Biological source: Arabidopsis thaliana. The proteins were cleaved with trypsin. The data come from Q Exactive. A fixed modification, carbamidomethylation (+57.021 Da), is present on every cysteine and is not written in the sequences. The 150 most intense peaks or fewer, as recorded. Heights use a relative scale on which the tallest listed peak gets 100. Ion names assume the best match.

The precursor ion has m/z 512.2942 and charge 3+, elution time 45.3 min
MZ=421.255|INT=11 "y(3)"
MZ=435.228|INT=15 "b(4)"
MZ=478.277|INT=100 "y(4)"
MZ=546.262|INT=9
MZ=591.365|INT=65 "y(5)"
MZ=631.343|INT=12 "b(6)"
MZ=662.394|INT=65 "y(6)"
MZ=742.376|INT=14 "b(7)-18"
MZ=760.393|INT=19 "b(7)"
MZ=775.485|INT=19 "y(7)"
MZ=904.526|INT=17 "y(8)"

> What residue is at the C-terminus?
Arginine, i.e. R.

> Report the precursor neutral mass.
Applying (m/z − 1.00728) × 3 yields 1533.861 Da.

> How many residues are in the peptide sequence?
It has 14 residues.

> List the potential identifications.
YGLTPVELALGFVR - 0.99

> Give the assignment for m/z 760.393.
Assignment for m/z 760.393: b(7), i.e. the first 7 residues (YGLTPVE), charge 1+.